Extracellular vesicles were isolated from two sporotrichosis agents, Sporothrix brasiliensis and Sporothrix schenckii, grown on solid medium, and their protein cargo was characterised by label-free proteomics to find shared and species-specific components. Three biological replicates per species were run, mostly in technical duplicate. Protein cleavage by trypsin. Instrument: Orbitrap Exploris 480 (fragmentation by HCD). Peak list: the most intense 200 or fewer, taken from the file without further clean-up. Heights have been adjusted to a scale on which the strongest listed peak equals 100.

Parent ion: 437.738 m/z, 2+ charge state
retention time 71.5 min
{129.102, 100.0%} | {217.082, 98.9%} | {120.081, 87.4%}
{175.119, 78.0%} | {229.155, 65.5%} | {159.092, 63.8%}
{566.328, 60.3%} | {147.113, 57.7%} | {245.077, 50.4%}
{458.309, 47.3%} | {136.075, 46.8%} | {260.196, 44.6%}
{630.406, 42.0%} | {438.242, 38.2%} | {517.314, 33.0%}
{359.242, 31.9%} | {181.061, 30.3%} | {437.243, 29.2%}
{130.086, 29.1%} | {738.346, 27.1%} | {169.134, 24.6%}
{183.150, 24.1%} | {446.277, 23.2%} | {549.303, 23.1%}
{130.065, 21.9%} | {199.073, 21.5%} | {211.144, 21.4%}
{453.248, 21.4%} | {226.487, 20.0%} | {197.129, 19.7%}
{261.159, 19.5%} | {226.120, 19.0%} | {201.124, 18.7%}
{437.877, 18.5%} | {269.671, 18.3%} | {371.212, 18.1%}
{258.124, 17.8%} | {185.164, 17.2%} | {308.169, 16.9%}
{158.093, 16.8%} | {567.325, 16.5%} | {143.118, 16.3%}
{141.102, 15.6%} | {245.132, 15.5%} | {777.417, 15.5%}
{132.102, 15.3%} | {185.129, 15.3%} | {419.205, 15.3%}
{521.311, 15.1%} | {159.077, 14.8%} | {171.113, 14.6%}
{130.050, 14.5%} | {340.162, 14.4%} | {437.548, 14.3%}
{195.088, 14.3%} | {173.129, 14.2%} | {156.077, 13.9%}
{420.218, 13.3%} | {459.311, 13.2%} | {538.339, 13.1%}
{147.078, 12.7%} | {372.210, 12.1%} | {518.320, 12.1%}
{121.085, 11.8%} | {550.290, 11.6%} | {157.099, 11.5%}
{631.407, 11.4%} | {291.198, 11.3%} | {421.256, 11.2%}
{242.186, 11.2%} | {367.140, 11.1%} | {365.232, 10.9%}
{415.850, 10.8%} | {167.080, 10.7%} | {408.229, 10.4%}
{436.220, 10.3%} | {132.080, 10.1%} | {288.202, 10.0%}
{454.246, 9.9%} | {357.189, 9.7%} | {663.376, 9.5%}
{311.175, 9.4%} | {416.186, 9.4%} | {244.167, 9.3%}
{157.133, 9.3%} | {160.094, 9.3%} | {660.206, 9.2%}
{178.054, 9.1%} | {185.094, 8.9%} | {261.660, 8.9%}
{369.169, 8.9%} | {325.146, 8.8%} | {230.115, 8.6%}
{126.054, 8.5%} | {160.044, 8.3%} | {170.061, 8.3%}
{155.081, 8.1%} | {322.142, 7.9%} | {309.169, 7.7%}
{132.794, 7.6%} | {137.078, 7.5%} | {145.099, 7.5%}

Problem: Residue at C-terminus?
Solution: Residue: lysine (K).

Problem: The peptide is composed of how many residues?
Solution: Number of residues: 7.

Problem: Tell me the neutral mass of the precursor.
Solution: Neutral mass = 2 × (m/z − 1.00728) = 873.461 Da.

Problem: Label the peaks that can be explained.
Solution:
- y1 +K, 147.11
- y2 +L, 260.20
- y3 +W, 446.28
- y4 +A, 517.31
- b2 +DE, 245.08
- y1-H2O, 129.10
- y1-NH3, 130.09
- y2-H2O, 242.19
- a2, 217.08
- W immonium, 159.09
- W immonium isotope, 160.09
- y4 isotope, 518.32

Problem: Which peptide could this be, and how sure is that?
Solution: DELAWLK
P(correct): 95%

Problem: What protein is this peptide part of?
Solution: Calcium-transporting ATPase (PMC1_3, A0ABP0B6Y8, Sporothrix eucalyptigena), residues 1343 to 1349; number of other genes with the same peptide: 1.